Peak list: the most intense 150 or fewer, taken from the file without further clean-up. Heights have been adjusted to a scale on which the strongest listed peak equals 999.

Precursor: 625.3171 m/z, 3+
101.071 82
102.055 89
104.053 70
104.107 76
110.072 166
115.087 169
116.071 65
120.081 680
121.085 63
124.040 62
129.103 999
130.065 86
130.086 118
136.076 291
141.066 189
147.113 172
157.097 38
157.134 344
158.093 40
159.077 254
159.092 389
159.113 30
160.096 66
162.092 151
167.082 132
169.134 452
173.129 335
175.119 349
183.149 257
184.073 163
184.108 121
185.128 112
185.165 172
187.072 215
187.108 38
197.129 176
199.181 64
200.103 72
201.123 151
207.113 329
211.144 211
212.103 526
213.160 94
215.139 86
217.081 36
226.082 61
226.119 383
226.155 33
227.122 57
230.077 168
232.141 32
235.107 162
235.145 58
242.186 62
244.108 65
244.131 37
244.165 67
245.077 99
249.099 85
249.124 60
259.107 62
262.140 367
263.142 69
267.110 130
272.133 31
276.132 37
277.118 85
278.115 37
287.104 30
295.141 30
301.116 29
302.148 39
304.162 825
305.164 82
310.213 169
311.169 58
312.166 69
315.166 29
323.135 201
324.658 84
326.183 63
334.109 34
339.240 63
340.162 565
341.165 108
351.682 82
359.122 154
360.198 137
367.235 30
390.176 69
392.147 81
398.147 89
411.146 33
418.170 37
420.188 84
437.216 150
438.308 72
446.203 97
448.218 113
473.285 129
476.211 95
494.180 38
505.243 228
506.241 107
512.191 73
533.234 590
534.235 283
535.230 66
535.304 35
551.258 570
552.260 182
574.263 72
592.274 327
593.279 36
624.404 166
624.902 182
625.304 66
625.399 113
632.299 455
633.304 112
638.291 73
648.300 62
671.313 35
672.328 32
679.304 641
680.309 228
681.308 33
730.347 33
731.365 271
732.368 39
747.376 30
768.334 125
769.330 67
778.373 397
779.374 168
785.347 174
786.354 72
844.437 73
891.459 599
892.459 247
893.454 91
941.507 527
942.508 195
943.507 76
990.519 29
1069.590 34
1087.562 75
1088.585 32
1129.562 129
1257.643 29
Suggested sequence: GENDEFLKPIVVGGDER
Confidence: 0.99
Elemental formula: C81H128N22O29 | Precursor mass error: +4.1 ppm | Matched intensity: 26% | Bond coverage: 10 of 16 | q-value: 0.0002 | From protein: 2,3-bisphosphoglycerate-independent phosphoglycerate mutase (emp-6, Q7S5B2) | Residues: 232-248 | Taxon: Neurospora crassa | Neutral mass: 1872.929 Da | Order not shown by the fragments: G1-E2, D4-L7, P9-I10, G14-D15
Fragment assignments: 102.055 -> imm(E) | 120.081 -> imm(F) | 121.085 -> imm(F) isotope | 158.093 -> y1-NH3 | 159.077 -> a2 | 175.119 -> y1 | 187.072 -> b2 | 230.077 -> internal GGD | 301.116 -> b3 | 304.162 -> y2 | 305.164 -> y2 isotope | 310.213 -> internal PIV | 339.240 -> internal LKP | 359.122 -> internal END | 392.147 -> internal DEF | 438.308 -> internal KPIV | 476.211 -> y4 | 533.234 -> y5 | 534.235 -> y5 isotope | 535.304 -> y10++ | 632.299 -> y6 | 633.304 -> y6 isotope | 731.365 -> y7 | 732.368 -> y7 isotope | 941.507 -> y9 | 942.508 -> y9 isotope | 943.507 -> y9 2nd isotope | 1069.590 -> y10

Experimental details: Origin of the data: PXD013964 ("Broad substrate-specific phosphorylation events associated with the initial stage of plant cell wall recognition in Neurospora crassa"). Species: Neurospora crassa. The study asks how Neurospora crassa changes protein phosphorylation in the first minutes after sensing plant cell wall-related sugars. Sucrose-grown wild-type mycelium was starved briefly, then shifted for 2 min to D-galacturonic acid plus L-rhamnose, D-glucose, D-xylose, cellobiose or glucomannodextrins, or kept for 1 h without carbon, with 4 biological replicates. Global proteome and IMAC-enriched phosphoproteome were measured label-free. The sample: strain: FGSC 2489; genotype: wild type; medium: Vogel's salts, pre-grown on 2% sucrose; treatment: D-galacturonic acid + L-rhamnose; dose: 1 mM each; time: 2 minute. Enzyme used for proteolysis: trypsin. The measurements were made on Q Exactive.